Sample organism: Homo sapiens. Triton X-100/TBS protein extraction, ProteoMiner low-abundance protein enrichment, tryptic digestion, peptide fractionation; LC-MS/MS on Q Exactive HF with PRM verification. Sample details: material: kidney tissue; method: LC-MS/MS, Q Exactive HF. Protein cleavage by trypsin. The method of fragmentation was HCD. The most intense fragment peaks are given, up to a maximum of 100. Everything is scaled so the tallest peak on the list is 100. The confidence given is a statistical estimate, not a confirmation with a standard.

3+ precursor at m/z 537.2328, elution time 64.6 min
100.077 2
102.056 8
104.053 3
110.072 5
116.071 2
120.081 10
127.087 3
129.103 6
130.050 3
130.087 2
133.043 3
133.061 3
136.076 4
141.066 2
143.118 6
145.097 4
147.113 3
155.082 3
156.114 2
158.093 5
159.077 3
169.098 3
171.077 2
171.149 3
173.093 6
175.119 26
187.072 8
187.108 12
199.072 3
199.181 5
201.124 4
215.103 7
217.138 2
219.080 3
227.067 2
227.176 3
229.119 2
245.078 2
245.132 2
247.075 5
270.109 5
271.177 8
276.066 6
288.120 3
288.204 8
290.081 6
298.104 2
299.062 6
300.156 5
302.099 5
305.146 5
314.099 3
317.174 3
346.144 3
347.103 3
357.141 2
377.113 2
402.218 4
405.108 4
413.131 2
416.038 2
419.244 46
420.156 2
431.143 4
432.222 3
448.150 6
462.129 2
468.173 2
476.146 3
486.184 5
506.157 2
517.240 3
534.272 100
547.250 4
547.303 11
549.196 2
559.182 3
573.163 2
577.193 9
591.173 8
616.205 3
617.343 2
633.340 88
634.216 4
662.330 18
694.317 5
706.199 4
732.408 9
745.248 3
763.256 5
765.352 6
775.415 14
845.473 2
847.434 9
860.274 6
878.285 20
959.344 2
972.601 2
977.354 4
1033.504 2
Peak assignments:
175.119	y1
288.204	y2
419.244	y3
534.272	y4
633.340	y5
317.174	y5^2+
732.408	y6
847.434	y7
1033.504	y9
173.093	b2
288.120	b3
448.150	b4
577.193	b5
634.216	b6
763.256	b7
878.285	b8
977.354	b9
158.093	y1-NH3
271.177	y2-NH3
402.218	y3-NH3
517.240	y4-NH3
155.082	b2-H2O
270.109	b3-H2O
559.182	b5-H2O
616.205	b6-H2O
745.248	b7-H2O
860.274	b8-H2O
959.344	b9-H2O
145.097	a2
420.156	a4
549.196	a5
159.077	internal EG-CO
187.072	internal EG
187.108	internal DV-CO
215.103	internal DV
217.138	internal ML-CO
219.080	internal DM-CO
227.067	internal ED-H2O
245.078	internal ED
245.132	internal ML
247.075	internal DM
276.066	internal DC[+57.0215]
290.081	internal C[+57.0215]E
302.099	internal GED
346.144	internal VDM
347.103	internal C[+57.0215]EG
377.113	internal TDC[+57.0215]
405.108	internal DC[+57.0215]E
431.143	internal EGED
462.129	internal DC[+57.0215]EG
476.146	internal C[+57.0215]EGE
506.157	internal TDC[+57.0215]E
102.056	immonium E
104.053	immonium M
133.043	immonium C(cam)
Interpretation: ATDC[+57.0215]EGEDVVDMLR, very strong, 99%
Modified residues: carbamidomethylation on C4
Molecular formula: C63H104N18O27S2
Precursor mass error: +0.4 ppm
Explained intensity: 72%
Protein: Hexokinase HKDC1 (HKDC1, Q2TB90)
Location: 624-637
Species: Homo sapiens
Neutral mass: 1608.677 Da
Probably mixed in: PLHSLSVLAFDQER, 3+, precursor 537.95. Ions: y3 432.222, y4 547.250, y5 694.317, y6 765.352